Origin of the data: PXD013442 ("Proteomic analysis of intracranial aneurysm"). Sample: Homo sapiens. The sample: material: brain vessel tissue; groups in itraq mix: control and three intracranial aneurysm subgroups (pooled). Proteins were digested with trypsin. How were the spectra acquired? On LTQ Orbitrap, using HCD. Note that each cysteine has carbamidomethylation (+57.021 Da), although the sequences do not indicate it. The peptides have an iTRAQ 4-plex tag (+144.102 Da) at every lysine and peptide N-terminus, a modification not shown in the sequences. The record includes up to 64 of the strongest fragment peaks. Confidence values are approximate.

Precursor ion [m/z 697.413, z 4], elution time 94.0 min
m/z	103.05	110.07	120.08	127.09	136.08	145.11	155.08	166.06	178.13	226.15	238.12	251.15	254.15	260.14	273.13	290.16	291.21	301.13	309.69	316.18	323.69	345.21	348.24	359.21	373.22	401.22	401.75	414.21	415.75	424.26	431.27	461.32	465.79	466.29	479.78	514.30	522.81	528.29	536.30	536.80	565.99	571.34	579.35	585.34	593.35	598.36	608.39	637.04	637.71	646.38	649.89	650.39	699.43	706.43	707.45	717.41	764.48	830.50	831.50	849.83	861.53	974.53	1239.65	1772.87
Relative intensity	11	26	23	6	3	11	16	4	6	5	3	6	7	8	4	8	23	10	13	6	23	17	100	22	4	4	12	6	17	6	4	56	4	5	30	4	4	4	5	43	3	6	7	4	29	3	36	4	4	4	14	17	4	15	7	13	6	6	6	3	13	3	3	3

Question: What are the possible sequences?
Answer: DKNALQNIILYHLTPGVFIGK - 99%

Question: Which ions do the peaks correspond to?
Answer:
y1	291.21
y2	348.24
y3	461.32
y4	608.39
y6	764.48
y7	861.53
y7++	431.27
b1	260.14
b3	646.38
b3++	323.69
b4	717.41
b4++	359.21
b5	830.50
b5++	415.75
b6++	479.78
b7++	536.80
b8++	593.35
b9++	649.89
b10++	706.43
y10-NH3++	598.36
b7-NH3++	528.29
internal PG-CO	127.09
internal PG	155.08
internal HL	251.15
internal PGV	254.15
internal YH-CO	273.13
internal YH	301.13
internal PGVF	401.22
internal LYH	414.21
internal PGVFI	514.30
imm. H	110.07
imm. F	120.08
imm. Y	136.08
whole tag	145.11
b9++ iso1	650.39
b5 iso1	831.50

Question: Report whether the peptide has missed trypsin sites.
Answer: Number missed: 1, directly after K2.

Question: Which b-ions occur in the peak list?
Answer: b1, b3, b4, b5, b6, b7, b8, b9 and b10.

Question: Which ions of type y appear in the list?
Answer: y1, y2, y3, y4, y6 and y7.